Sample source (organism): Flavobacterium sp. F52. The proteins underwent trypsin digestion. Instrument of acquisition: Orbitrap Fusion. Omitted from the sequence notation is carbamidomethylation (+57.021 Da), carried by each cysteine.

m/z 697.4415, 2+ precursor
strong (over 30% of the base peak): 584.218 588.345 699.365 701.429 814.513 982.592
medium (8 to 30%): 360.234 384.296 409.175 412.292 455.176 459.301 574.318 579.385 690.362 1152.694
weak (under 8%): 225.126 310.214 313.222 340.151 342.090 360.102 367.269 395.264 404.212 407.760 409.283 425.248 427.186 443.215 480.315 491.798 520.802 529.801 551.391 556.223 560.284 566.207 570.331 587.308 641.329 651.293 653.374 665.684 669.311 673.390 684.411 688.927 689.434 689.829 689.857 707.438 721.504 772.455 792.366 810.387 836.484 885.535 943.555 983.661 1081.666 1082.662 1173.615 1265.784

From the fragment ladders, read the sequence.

A neutral mass of 1392.868 Da follows from the precursor at m/z 697.4415 with charge 2+.

y series, reading in from the C-terminus, initial value water plus a proton (19.018):
y ion 404.212: +385.194 = a gap of unknown composition
y ion 574.318: +170.106 = perhaps A + V, or G + L/I (order unknown)
y ion 673.390: +99.072 = V
y ion 772.455: +99.065 = V
y ion 885.535: +113.080 = L/I
y ion 982.592: +97.057 = P
y ion 1081.666: +99.074 = V
y ion 1152.694: +71.028 = A
y ion 1265.784: +113.090 = L/I
What is left from the last y ion to MH+: 128.09 = K

b series, read from the N-terminus, beginning at a proton (1.007):
b ion 313.222: +312.215 = perhaps R + R
b ion 412.292: +99.070 = V
b ion 721.504: +309.212 = a gap of unknown composition

Combined: KLAVPLVV<170.106><385.194>. These steps give only the mass of each gap. Leu and Ile weigh the same, so both are written L.

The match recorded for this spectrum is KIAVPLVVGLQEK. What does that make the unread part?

170.106 Da is GL, whose residues add up to 170.106.
385.194 Da is QEK, whose residues add up to 385.196.
The whole peptide comes to 1392.870 Da, against 1392.868 measured.

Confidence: high, 99%
Peak labels: internal-VPL at 310.214 | b3 at 313.222 | a4 at 384.296 | b4-NH3 at 395.264 | y3 at 404.212 | internal-VPLV at 409.283 | b4 at 412.292 | y9++ at 491.798 | y5 at 574.318 | internal-PLVVGL at 579.385 | y6 at 673.390 | precursor-NH3++ at 688.927 | precursor-NH3++ 13C at 689.434 | b7 at 721.504 | y7 at 772.455 | y8 at 885.535 | y9 at 982.592 | y10 at 1081.666 | y10 13C at 1082.662 | y11 at 1152.694 | y12 at 1265.784